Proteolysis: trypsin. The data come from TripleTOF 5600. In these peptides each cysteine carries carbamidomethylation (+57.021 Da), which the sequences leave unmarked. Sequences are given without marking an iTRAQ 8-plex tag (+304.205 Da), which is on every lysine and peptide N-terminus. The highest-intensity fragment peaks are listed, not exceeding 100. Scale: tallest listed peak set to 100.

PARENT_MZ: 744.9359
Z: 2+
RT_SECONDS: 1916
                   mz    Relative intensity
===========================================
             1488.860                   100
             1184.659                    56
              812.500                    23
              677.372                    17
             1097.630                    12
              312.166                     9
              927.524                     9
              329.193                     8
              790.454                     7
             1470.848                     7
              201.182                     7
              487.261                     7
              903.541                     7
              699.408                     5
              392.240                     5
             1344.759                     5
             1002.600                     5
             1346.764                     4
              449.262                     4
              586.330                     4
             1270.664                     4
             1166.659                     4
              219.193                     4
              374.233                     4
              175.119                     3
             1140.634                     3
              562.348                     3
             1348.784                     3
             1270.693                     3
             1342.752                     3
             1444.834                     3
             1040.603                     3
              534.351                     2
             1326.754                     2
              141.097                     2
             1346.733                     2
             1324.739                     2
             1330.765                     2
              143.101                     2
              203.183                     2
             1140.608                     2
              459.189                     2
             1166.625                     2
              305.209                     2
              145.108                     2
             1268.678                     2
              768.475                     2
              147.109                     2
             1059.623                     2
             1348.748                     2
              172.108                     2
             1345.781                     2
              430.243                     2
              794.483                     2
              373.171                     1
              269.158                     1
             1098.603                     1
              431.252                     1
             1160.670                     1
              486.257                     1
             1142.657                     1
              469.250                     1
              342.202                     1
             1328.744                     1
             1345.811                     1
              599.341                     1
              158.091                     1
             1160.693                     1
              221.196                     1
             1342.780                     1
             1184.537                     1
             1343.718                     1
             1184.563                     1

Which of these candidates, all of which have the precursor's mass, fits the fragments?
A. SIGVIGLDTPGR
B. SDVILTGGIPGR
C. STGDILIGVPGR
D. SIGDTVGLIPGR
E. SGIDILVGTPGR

E, that is, SGIDILVGTPGR. Matched ions (b and y): 9 for A, 5 for B, 5 for C, 9 for D and 19 for E.

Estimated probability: 0.99
Assigned peaks: {"p": 1488.86, "y8": 812.50, "b4": 677.37, "y11": 1097.63, "y3-NH3": 312.17, "y9": 927.52, "y3": 329.19, "b5": 790.45, "y5": 487.26, "b6": 903.54, "y7": 699.41, "b1": 392.24, "b7": 1002.60, "b2": 449.26, "y6": 586.33, "y1": 175.12, "b3": 562.35, "y10": 1040.60, "a3": 534.35, "intact tag": 305.21, "b8": 1059.62, "y4": 430.24, "y8-H2O": 794.48, "b2-H2O": 431.25, "b9-H2O": 1142.66, "y5-H2O": 469.25, "int. IDI": 342.20, "y1-NH3": 158.09, "b9": 1160.69}